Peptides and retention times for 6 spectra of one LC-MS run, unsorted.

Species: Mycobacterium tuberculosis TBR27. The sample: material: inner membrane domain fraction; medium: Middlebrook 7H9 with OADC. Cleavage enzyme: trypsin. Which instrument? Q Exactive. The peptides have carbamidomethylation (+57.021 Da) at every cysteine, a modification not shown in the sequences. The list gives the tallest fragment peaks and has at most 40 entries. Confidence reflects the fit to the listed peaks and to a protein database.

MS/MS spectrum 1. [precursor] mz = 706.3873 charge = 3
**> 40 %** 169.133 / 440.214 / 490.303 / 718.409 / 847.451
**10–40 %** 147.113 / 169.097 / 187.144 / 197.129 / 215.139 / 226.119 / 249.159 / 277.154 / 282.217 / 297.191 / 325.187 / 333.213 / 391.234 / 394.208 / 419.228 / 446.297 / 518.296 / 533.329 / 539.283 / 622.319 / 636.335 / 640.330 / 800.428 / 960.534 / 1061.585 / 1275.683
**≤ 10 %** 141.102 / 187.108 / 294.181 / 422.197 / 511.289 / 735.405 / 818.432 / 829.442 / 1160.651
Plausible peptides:
1) [Gln->pyro-Glu]-QPIPVPAGVDVTIEGQSISVK | very strong, 99%
Matched peaks:
y1	147.113
y3	333.213
y4	446.297
y5	533.329
y7	718.409
y8	847.451
y9	960.534
y10	1061.585
y11	1160.651
y12	1275.683
y16²⁺	800.428
b4	419.228
b5	518.296
y4-NH3²⁺	215.139
y8-H2O	829.442
a3	294.181
a4	391.234
a5	490.303
internal PA-CO	141.102
internal PA	169.097
internal PV-CO	169.133
internal SV	187.108
internal PV	197.129
internal PAG	226.119
internal VPAG	325.187
internal PAGVD	440.214
internal PAGVDV	539.283
tR = 76.1 min

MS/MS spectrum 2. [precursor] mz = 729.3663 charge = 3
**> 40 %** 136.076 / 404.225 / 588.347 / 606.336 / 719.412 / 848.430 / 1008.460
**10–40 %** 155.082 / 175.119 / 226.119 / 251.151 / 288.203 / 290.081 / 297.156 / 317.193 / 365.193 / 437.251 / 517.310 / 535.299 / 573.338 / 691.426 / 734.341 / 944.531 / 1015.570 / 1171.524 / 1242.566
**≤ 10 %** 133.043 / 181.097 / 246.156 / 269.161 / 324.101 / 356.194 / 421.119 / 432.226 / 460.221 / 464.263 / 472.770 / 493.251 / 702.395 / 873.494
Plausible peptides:
1) IHNVAALPGAAYCEMALSAAR | very strong, 99%
Matched peaks:
y1	175.119
y2	246.156
y3	317.193
y4	404.225
y5	517.310
y6	588.347
y8	848.430
y9	1008.460
y10	1171.524
y11	1242.566
b2	251.151
b3	365.193
b4	464.263
b5	535.299
b6	606.336
b9	873.494
b9²⁺	437.251
b10	944.531
b10²⁺	472.770
b11	1015.570
b7-NH3	702.395
internal PG	155.082
internal PGA	226.119
internal CE	290.081
internal PGAA	297.156
internal YC	324.101
internal NVAA	356.194
internal CEM	421.119
internal PGAAY	460.221
imm. C(cam)	133.043
imm. Y	136.076
tR = 60.4 min

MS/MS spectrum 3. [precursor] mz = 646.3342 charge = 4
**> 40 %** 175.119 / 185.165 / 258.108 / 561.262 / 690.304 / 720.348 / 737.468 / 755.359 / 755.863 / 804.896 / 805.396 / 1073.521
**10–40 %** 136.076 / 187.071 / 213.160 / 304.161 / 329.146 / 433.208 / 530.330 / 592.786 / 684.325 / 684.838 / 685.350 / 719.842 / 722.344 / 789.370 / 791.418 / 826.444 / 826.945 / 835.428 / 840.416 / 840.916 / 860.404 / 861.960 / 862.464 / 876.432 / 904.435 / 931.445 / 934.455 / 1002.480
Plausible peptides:
1) LVDEQHLVLPDHLAAAAVEQEER | very strong, 99%
Matched peaks:
y1	175.119
y2	304.161
y3	433.208
y4	561.262
y5	690.304
y6	789.370
y7	860.404
y8	931.445
y9	1002.480
y10	1073.521
y13²⁺	719.842
b2	213.160
b6	722.344
b7	835.428
b15²⁺	826.444
b16²⁺	861.960
a2	185.165
internal EQ	258.108
y13²⁺ M+1	720.348
b15²⁺ M+1	826.945
b16²⁺ M+1	862.464
tR = 57.6 min

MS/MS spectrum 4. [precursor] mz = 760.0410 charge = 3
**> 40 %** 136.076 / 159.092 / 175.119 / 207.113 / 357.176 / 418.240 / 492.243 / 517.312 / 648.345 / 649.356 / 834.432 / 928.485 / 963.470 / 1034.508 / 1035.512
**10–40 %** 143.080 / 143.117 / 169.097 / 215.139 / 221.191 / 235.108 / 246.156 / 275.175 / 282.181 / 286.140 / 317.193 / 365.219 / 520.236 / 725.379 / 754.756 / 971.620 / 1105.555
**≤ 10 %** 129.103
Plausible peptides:
1) AYDGLPALTAAEAAEWMVTAAR | very strong, 99%
Matched peaks:
y1	175.119
y2	246.156
y3	317.193
y4	418.240
y5	517.312
y6	648.345
y7	834.432
y8	963.470
y9	1034.508
y10	1105.555
b2	235.108
b5	520.236
a2	207.113
a5	492.243
internal AA	143.080
internal PA	169.097
internal LT	215.139
internal LPA	282.181
internal DGL	286.140
imm. Y	136.076
imm. W	159.092
y6 M+1	649.356
y9 M+1	1035.512
tR = 92.3 min

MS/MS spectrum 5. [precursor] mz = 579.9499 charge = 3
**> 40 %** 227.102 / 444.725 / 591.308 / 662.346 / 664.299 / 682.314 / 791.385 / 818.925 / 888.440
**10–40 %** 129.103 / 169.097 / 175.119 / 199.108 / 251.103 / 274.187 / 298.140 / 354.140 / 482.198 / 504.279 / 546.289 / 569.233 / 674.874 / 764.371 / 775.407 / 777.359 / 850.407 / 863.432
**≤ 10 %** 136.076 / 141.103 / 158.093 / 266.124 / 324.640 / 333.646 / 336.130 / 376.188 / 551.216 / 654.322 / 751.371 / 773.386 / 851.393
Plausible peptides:
1) SEHQSLPAPEASTEVR | very strong, 99%
Matched peaks:
y1	175.119
y2	274.187
y4	504.279
y5	591.308
y6	662.346
y7	791.385
y8	888.440
y8²⁺	444.725
b3	354.140
b4	482.198
b5	569.233
b6	682.314
b8	850.407
y1-NH3	158.093
y7-H2O	773.386
b3-H2O	336.130
b5-H2O	551.216
b6-H2O	664.299
a6	654.322
internal PA-CO	141.103
internal PA	169.097
internal PE-CO	199.108
internal PE	227.102
internal HQ	266.124
internal APE	298.140
tR = 32.5 min

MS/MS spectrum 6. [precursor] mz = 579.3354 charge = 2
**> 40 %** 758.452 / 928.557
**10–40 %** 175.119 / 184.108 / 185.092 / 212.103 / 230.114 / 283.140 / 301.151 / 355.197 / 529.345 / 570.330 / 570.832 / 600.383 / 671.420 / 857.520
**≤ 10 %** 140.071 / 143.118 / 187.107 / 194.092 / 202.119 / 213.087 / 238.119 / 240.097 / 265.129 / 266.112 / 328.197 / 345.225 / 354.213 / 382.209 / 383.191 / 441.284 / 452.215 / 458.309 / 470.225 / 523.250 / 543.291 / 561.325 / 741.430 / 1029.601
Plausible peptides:
1) QTAVSAAALGLR | very strong, 99%
Matched peaks:
y1	175.119
y3	345.225
y4	458.309
y5	529.345
y6	600.383
y7	671.420
y8	758.452
y9	857.520
y10	928.557
y11	1029.601
b2	230.114
b3	301.151
y3-NH3	328.197
y4-NH3	441.284
y8-NH3	741.430
b2-H2O	212.103
b2-NH3	213.087
b3-H2O	283.140
b4-H2O	382.209
b4-NH3	383.191
b5-NH3	470.225
a2	202.119
precursor-H2O²⁺	570.330
internal VS	187.107
precursor-H2O²⁺ M+1	570.832
tR = 47.4 min